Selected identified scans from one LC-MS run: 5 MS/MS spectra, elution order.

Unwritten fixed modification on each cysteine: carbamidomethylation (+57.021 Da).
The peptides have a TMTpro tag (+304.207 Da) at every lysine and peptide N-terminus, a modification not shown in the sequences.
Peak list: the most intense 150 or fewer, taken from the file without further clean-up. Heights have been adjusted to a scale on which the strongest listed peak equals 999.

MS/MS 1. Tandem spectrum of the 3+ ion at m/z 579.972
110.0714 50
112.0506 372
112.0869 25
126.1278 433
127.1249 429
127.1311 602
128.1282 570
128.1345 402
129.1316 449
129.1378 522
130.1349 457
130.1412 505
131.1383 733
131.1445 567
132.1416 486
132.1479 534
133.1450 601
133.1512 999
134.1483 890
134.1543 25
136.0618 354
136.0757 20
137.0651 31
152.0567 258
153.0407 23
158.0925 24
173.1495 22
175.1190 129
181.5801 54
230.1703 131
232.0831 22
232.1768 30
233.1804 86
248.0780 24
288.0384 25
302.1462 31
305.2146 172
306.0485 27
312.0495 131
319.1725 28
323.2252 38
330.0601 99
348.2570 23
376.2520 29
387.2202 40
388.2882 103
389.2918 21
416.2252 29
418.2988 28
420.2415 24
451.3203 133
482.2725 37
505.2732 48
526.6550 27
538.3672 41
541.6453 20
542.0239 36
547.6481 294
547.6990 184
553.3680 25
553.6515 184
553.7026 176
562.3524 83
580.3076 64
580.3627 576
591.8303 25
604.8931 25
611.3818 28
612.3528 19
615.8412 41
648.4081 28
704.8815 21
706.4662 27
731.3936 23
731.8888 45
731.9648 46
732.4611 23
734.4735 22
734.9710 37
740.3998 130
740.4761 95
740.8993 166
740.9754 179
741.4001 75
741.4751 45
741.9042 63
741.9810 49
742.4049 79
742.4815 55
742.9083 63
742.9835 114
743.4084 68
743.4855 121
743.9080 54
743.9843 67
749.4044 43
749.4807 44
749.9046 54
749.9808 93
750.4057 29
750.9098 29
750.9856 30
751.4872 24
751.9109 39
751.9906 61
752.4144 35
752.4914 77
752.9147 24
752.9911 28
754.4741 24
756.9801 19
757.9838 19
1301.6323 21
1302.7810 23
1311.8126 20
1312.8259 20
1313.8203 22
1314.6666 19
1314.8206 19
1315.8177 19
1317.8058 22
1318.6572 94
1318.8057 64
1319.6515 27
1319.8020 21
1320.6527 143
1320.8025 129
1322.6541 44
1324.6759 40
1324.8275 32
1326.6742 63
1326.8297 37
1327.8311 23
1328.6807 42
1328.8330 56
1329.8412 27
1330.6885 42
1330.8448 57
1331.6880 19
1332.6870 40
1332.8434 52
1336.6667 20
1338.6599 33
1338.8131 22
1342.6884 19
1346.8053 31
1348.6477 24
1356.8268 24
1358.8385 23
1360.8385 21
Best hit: AES[+79.9663]KESVGSR, 0.85
Modifications: phosphorylation on S3
Observed mass: 1736.894 Da
Assigned peaks: 112.0869 = Imm-R-NH3; 126.1278 = reporter; 127.1249 = reporter; 127.1311 = reporter; 128.1282 = reporter; 128.1345 = reporter; 129.1316 = reporter; 129.1378 = reporter; 130.1349 = reporter; 130.1412 = reporter; 131.1383 = reporter; 131.1445 = reporter; 132.1416 = reporter; 132.1479 = reporter; 133.1450 = reporter; 133.1512 = reporter; 134.1483 = reporter; 134.1543 = reporter; 158.0925 = y1-NH3; 175.1190 = y1; 302.1462 = y3-NH3; 305.2146 = intact tag; 319.1725 = y3; 348.2570 = a1; 376.2520 = b1; 505.2732 = y5

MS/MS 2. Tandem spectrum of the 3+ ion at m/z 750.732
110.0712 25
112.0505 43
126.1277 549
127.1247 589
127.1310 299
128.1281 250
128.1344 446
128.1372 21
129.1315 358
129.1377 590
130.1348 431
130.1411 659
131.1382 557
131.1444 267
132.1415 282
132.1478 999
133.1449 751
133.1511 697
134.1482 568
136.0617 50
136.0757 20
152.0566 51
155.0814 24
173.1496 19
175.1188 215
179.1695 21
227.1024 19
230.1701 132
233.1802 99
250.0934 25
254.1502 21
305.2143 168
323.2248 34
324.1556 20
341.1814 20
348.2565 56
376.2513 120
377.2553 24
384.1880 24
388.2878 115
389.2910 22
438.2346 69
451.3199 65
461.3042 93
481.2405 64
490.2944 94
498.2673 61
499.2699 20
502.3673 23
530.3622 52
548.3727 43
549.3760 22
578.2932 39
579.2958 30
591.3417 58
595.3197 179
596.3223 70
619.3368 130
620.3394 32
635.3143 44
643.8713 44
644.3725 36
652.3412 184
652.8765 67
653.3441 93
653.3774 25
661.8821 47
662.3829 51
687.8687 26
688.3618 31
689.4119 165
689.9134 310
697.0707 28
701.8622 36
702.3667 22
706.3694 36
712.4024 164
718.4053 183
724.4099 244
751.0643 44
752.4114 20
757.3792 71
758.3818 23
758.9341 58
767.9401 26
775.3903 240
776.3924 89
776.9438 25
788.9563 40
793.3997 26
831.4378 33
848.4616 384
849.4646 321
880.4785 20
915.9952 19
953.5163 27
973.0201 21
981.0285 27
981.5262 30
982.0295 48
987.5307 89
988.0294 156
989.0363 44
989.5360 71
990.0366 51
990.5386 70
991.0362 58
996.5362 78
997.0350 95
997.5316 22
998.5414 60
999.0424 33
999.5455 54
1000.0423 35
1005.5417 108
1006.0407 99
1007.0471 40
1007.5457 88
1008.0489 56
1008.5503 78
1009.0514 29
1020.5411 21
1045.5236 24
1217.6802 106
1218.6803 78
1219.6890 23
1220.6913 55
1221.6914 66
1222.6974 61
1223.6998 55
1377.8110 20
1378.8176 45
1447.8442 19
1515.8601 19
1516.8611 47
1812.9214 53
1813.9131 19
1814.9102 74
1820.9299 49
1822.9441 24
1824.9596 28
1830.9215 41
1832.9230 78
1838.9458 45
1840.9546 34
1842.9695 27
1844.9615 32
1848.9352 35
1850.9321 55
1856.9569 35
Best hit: ANESS[+79.9663]PKPVGPPPER, 0.98
Modifications: phosphorylation on S5
Observed mass: 2249.174 Da
Assigned peaks: 126.1277 = reporter; 127.1247 = reporter; 127.1310 = reporter; 128.1281 = reporter; 128.1344 = reporter; 128.1372 = reporter; 129.1315 = reporter; 129.1377 = reporter; 130.1348 = reporter; 130.1411 = reporter; 131.1382 = reporter; 131.1444 = reporter; 132.1415 = reporter; 132.1478 = reporter; 133.1449 = reporter; 133.1511 = reporter; 134.1482 = reporter; 175.1188 = y1; 254.1502 = internal PVG; 305.2143 = intact tag; 324.1556 = internal PPE; 348.2565 = a1; 376.2513 = b1; 377.2553 = b1 M+1; 384.1880 = y3-NH3; 481.2405 = y4-NH3; 490.2944 = b2; 498.2673 = y4; 499.2699 = y4 M+1; 578.2932 = y5-NH3; 579.2958 = y5-NH3 M+1; 591.3417 = a3; 595.3197 = y5; 596.3223 = y5 M+1; 619.3368 = b3; 620.3394 = b3 M+1; 635.3143 = y6-NH3; 652.3412 = y6; 652.8765 = b7-H3PO4^2; 653.3441 = y6 M+1; 653.3774 = b7-H3PO4^2 M+1; 688.3618 = b4-H2O; 689.4119 = y10^2; 701.8622 = b7^2; 702.3667 = b7^2 M+1; 706.3694 = b4; 775.3903 = b5-H3PO4; 776.3924 = b5-H3PO4 M+1; 831.4378 = y8-NH3; 848.4616 = y8; 849.4646 = y8 M+1; 1377.8110 = y10

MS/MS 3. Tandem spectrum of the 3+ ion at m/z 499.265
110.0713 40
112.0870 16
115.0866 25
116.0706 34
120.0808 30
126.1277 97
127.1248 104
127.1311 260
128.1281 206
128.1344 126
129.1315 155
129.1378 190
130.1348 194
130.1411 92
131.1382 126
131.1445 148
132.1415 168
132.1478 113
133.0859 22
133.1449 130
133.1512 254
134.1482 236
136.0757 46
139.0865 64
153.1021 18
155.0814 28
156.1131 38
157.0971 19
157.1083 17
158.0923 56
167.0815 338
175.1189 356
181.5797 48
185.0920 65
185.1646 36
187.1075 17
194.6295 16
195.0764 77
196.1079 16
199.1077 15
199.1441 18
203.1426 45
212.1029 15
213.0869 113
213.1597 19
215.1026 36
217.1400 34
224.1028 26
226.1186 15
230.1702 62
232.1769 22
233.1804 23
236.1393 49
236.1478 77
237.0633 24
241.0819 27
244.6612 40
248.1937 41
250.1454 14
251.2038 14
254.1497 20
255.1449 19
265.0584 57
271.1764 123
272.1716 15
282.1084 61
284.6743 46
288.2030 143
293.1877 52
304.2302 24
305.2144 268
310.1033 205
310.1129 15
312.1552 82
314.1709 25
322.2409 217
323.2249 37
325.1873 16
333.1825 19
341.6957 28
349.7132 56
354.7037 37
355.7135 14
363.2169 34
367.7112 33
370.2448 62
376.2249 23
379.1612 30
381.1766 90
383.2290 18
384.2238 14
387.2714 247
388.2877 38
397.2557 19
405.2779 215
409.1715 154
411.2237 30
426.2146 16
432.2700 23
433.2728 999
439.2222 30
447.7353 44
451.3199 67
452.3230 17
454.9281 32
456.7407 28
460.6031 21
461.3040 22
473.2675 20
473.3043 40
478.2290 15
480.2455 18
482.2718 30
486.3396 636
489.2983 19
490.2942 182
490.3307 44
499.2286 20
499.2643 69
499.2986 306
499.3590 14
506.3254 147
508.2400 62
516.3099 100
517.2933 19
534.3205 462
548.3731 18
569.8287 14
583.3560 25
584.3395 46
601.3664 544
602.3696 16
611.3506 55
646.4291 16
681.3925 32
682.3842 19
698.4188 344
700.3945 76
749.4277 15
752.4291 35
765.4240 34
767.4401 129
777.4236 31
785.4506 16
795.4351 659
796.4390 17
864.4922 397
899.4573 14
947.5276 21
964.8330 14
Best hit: QTPS[+79.9663]PDVVLR, 0.99
Modifications: phosphorylation on S4
Observed mass: 1494.773 Da
Assigned peaks: 112.0870 = Imm-R-NH3; 126.1277 = reporter; 127.1248 = reporter; 127.1311 = reporter; 128.1281 = reporter; 128.1344 = reporter; 129.1315 = reporter; 129.1378 = reporter; 130.1348 = reporter; 130.1411 = reporter; 131.1382 = reporter; 131.1445 = reporter; 132.1415 = reporter; 132.1478 = reporter; 133.1449 = reporter; 133.1512 = reporter; 134.1482 = reporter; 157.1083 = y1-H2O; 158.0923 = y1-NH3; 175.1189 = y1; 185.0920 = internal PD-CO; 185.1646 = internal VL-CO; 187.1075 = internal DV-CO; 199.1077 = internal TP; 199.1441 = internal VV; 213.0869 = internal PD; 213.1597 = internal VL; 215.1026 = internal DV; 237.0633 = internal PS[+79.9663]-CO; 265.0584 = internal PS[+79.9663]; 271.1764 = y2-NH3; 288.2030 = y2; 305.2144 = intact tag; 312.1552 = internal PDV; 314.1709 = internal DVV; 349.7132 = y6^2; 370.2448 = y3-NH3; 384.2238 = y7-H3PO4^2; 387.2714 = y3; 405.2779 = a1; 411.2237 = internal PDVV; 433.2728 = b1; 486.3396 = y4; 499.2643 = parent^3; 506.3254 = a2; 516.3099 = b2-H2O; 517.2933 = b2-NH3; 534.3205 = b2; 583.3560 = y5-H2O; 584.3395 = y5-NH3; 601.3664 = y5; 602.3696 = y5 M+1; 681.3925 = y6-NH3; 698.4188 = y6; 700.3945 = b4-H3PO4; 767.4401 = y7-H3PO4; 864.4922 = y8-H3PO4

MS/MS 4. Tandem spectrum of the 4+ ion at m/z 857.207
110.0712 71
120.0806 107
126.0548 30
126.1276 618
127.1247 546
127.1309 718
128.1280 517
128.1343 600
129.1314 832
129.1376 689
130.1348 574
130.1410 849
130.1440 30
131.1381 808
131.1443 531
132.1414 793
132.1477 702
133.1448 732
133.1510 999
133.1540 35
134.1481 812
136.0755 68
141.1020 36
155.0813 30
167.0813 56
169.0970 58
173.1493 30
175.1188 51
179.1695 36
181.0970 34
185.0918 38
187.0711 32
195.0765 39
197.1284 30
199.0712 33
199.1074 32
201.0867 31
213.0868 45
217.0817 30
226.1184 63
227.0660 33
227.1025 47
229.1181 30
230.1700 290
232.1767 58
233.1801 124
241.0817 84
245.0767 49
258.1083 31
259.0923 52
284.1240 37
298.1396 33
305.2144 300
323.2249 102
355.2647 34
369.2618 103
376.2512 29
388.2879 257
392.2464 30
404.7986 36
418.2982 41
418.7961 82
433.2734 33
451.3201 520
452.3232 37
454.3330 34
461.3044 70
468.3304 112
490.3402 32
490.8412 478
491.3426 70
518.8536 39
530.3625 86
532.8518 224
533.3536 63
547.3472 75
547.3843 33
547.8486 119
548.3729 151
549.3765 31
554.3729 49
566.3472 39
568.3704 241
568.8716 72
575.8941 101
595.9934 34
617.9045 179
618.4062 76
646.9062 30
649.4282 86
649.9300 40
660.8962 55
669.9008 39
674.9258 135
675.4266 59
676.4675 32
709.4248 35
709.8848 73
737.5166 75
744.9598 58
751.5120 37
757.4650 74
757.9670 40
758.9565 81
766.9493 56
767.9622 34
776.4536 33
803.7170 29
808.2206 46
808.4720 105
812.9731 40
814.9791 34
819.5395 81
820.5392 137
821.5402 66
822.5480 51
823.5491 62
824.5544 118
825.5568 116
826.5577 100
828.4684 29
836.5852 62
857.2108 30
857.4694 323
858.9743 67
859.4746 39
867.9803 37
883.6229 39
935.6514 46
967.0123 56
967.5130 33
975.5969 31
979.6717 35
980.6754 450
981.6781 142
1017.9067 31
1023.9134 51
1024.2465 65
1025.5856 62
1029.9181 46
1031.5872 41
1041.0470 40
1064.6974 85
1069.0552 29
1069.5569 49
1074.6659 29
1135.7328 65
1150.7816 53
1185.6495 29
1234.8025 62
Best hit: KVVEAVNS[+79.9663]DS[+79.9663]DSEFGIPKK, 0.95; alternatively KVVEAVNS[+79.9663]DSDS[+79.9663]EFGIPKK, 0.05
The fragments leave the site open.
Modifications: phosphorylation on S8 and phosphorylation on S10
Observed mass: 3424.799 Da
Assigned peaks, taking the likeliest candidate: 120.0806 = Imm-F; 126.1276 = reporter; 127.1247 = reporter; 127.1309 = reporter; 128.1280 = reporter; 128.1343 = reporter; 129.1314 = reporter; 129.1376 = reporter; 130.1348 = reporter; 130.1410 = reporter; 130.1440 = reporter; 131.1381 = reporter; 131.1443 = reporter; 132.1414 = reporter; 132.1477 = reporter; 133.1448 = reporter; 133.1510 = reporter; 133.1540 = reporter; 134.1481 = reporter; 199.0712 = internal SE-H2O; 201.0867 = internal EA; 217.0817 = internal SE; 229.1181 = internal VE; 305.2144 = intact tag; 369.2618 = b1^2; 418.7961 = b2^2; 451.3201 = y1; 452.3232 = y1 M+1; 468.3304 = b3^2; 490.8412 = y3^2; 491.3426 = y3^2 M+1; 530.3625 = internal PK; 532.8518 = b4^2; 533.3536 = b4^2 M+1; 547.3843 = y4^2; 568.3704 = b5^2; 568.8716 = b5^2 M+1; 575.8941 = y5^2; 617.9045 = b6^2; 618.4062 = b6^2 M+1; 649.4282 = y6^2; 649.9300 = y6^2 M+1; 674.9258 = b7^2; 675.4266 = b7^2 M+1; 737.5166 = b1; 757.4650 = y8^2; 757.9670 = y8^2 M+1; 766.9493 = b9-H3PO4^2; 814.9791 = y9^2; 836.5852 = b2; 857.2108 = parent^4; 883.6229 = y2; 935.6514 = b3; 980.6754 = y3; 981.6781 = y3 M+1; 1064.6974 = b4; 1135.7328 = b5; 1150.7816 = y5; 1234.8025 = b6

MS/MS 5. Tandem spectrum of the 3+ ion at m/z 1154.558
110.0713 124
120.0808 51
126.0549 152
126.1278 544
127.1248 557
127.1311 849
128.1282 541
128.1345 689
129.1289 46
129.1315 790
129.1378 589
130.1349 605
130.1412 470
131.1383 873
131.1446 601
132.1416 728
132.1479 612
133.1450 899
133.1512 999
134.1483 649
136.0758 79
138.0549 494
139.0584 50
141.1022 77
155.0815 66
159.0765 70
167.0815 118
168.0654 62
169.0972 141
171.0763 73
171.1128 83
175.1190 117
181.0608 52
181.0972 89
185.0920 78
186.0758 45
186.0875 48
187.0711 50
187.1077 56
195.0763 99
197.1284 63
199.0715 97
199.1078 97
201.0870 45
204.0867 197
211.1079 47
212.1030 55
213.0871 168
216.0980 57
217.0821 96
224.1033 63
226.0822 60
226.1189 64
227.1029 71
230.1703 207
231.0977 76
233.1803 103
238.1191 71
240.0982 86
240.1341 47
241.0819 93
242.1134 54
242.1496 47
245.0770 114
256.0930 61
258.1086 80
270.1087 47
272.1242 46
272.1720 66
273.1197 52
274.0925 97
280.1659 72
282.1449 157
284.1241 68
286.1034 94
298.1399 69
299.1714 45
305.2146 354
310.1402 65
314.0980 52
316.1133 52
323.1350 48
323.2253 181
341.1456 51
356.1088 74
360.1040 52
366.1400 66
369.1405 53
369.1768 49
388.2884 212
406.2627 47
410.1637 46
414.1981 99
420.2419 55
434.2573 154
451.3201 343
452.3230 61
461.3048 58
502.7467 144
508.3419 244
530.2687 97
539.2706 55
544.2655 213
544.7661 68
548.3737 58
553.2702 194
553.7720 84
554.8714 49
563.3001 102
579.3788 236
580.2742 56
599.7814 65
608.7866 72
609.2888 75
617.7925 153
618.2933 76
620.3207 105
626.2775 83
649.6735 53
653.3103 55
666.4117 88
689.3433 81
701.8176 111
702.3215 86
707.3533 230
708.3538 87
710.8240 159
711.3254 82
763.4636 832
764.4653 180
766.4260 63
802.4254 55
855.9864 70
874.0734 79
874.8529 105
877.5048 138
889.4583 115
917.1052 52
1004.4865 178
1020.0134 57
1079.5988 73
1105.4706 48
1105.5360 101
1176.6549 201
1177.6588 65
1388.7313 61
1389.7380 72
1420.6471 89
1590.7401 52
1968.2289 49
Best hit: EEGSLS[+79.9663]DTEADAVSGQLPDPTTNPSAGK, 0.90; alternatively EEGSLSDT[+79.9663]EADAVSGQLPDPTTNPSAGK, 0.05
The fragments leave the site open.
Modifications: phosphorylation on S6
Observed mass: 3460.652 Da
Assigned peaks, taking the likeliest candidate: 126.1278 = reporter; 127.1248 = reporter; 127.1311 = reporter; 128.1282 = reporter; 128.1345 = reporter; 129.1289 = reporter; 129.1315 = reporter; 129.1378 = reporter; 130.1349 = reporter; 130.1412 = reporter; 131.1383 = reporter; 131.1446 = reporter; 132.1416 = reporter; 132.1479 = reporter; 133.1450 = reporter; 133.1512 = reporter; 134.1483 = reporter; 216.0980 = internal SAG; 258.1086 = internal ADA; 273.1197 = internal SGQ; 299.1714 = internal GQL; 305.2146 = intact tag; 310.1402 = internal PDP; 316.1133 = internal EAD; 406.2627 = a1; 414.1981 = internal PTTN; 434.2573 = b1; 451.3201 = y1; 452.3230 = y1 M+1; 508.3419 = y2; 563.3001 = b2; 579.3788 = y3; 620.3207 = b3; 626.2775 = internal PDPTTN; 666.4117 = y4; 689.3433 = b4-H2O; 707.3533 = b4; 708.3538 = b4 M+1; 763.4636 = y5; 764.4653 = y5 M+1; 802.4254 = b5-H2O; 877.5048 = y6; 889.4583 = b6-H3PO4; 1004.4865 = b7-H3PO4; 1079.5988 = y8; 1105.5360 = b8-H3PO4; 1176.6549 = y9; 1177.6588 = y9 M+1; 1388.7313 = y11; 1389.7380 = y11 M+1; 1420.6471 = b11-H3PO4; 1590.7401 = b13-H3PO4

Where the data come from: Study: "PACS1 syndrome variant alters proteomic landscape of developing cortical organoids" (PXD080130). The biological source of the sample is Homo sapiens. Experimental condition: material: cortical organoids. Protein digestion was performed with trypsin. MS/MS on Orbitrap Fusion Lumos, fragmentation by HCD.